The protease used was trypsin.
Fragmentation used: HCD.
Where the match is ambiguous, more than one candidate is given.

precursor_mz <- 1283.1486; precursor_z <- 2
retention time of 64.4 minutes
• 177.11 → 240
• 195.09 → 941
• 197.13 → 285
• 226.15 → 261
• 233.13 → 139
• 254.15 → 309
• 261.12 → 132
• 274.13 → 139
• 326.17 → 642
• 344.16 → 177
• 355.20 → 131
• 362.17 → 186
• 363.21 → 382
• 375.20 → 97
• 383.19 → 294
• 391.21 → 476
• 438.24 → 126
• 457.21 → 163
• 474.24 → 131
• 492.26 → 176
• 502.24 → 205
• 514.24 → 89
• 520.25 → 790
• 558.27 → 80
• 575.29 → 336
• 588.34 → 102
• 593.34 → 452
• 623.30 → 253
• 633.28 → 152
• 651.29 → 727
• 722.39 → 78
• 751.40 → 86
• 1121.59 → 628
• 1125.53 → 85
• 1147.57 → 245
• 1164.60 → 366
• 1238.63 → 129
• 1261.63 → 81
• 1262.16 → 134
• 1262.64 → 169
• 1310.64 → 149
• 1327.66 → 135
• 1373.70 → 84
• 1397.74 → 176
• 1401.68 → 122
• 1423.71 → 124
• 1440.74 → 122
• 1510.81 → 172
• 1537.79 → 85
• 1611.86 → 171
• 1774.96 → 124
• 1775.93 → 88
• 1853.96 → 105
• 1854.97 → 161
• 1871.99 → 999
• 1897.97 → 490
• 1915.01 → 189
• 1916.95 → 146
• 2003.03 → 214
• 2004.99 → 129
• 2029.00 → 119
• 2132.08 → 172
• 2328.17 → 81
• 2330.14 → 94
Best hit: HGPVEMPYTLLYPSSK[+43.0058]EGLTFR
ID confidence: long shot, 30%
Measured neutral mass: 2564.283 Da
Fragment ions:
b2 195.09
internal-PV 197.13
internal-PY-CO 233.13
internal-GPV 254.15
internal-PY 261.12
b3-H2O 274.13
internal-PVE 326.17
internal-PYT-H2O 344.16
internal-PYT 362.17
a4 363.21
internal-GPVE 383.19
b4 391.21
a5 492.26
b5-H2O 502.24
b5 520.25
internal-PYTLL 588.34
y5 593.34
a6 623.30
b6-H2O 633.28
b6 651.29
y6 722.39
internal-PYTLLY 751.40
b10 1125.53
y10-NH3 1147.57
y10 1164.60
b11 1238.63
y11-NH3 1310.64
y11 1327.66
b12 1401.68
y12-NH3 1423.71
y12 1440.74
y16-NH3 1897.97
y16 1915.01
y17-NH3 2029.00